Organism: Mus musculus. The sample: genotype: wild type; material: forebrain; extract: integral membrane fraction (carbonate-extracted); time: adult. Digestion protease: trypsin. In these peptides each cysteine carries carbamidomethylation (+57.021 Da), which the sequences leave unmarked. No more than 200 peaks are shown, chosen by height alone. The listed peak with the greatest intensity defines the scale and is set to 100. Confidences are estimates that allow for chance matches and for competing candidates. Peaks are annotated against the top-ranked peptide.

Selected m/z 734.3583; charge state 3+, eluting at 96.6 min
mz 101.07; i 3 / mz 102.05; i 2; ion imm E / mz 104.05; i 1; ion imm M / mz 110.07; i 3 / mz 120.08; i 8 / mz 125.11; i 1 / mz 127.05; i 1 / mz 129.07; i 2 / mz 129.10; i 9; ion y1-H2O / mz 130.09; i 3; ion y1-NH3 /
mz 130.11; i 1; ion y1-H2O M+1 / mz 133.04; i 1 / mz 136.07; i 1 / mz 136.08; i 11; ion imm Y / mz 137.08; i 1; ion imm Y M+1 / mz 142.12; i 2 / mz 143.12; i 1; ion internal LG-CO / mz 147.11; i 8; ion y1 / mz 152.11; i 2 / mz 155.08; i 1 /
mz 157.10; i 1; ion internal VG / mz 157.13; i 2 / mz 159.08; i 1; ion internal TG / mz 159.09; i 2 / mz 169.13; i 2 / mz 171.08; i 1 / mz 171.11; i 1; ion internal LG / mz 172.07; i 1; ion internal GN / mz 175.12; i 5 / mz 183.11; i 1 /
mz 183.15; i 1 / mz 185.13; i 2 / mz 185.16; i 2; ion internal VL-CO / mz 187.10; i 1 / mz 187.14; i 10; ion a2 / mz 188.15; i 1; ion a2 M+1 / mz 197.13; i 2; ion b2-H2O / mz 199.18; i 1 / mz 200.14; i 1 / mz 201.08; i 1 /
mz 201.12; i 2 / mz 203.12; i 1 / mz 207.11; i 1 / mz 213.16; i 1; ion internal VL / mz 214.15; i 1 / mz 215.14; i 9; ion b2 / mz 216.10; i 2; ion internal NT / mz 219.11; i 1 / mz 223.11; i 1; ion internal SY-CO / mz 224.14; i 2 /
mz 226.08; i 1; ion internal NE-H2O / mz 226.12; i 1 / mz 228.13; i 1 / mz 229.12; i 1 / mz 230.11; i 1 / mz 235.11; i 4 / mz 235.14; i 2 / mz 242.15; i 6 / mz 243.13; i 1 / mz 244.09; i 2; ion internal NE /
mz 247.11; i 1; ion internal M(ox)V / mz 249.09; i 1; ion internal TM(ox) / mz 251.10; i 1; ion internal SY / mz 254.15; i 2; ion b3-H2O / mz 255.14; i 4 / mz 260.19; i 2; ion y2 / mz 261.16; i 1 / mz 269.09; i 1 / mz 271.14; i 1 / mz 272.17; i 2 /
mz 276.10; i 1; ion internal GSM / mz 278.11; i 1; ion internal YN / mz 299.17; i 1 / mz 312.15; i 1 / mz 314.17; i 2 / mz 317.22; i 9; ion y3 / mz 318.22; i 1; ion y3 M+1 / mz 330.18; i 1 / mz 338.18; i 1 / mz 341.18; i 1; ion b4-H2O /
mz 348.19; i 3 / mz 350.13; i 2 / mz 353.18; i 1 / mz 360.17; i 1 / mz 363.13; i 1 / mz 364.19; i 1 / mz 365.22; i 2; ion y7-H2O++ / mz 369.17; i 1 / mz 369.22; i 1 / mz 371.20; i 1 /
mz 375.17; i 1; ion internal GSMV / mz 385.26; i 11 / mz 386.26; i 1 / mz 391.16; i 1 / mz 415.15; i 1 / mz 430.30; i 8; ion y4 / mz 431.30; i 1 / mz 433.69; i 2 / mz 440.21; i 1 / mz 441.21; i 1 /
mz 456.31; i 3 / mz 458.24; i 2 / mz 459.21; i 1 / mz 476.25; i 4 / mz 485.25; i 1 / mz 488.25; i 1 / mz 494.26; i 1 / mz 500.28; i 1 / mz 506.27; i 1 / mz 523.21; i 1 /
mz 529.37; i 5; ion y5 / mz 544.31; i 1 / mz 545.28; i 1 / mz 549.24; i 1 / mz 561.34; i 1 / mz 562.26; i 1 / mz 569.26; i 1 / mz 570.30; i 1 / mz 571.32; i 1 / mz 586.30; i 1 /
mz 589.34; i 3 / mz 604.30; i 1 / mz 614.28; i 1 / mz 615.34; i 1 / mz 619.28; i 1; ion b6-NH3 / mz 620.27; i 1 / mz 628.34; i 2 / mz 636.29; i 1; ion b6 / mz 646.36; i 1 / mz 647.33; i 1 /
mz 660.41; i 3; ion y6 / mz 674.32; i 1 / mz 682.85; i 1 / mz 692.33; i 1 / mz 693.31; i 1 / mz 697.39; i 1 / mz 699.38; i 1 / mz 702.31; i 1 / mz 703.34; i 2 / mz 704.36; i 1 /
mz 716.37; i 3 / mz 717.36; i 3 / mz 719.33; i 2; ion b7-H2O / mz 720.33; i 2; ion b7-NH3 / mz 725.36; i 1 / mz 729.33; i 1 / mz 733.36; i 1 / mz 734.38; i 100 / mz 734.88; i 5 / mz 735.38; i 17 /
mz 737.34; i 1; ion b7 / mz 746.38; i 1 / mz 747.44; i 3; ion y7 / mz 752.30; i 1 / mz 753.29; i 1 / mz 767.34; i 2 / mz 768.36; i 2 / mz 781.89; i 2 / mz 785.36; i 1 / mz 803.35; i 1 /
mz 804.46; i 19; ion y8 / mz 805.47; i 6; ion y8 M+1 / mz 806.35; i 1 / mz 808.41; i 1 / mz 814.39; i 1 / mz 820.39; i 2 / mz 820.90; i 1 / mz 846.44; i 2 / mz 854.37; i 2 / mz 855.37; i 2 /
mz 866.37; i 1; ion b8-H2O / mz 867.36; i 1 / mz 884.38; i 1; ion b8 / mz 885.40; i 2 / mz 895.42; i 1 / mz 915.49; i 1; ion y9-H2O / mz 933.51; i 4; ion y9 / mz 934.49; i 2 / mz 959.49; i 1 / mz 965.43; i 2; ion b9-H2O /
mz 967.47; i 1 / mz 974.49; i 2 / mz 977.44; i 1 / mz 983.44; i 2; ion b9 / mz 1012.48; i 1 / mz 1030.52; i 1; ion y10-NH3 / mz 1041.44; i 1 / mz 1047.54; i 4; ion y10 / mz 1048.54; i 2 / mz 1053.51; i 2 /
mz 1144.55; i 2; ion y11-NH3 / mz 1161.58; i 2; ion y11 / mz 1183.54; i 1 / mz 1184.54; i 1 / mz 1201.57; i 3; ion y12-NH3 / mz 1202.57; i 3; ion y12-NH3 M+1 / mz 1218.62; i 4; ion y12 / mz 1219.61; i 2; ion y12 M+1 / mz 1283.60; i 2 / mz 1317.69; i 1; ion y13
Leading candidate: LTGSYNTM(ox)VGNNEGSMVLGLK
Assignment confidence: 0.99
Mods: oxidation on M8 | Molecular formula: C92H153N25O33S2 | Calculated monoisotopic mass: 2200.0504 Da | Bond coverage: 16 of 20 | Residues the ladder does not order: L1-T2, G3-N6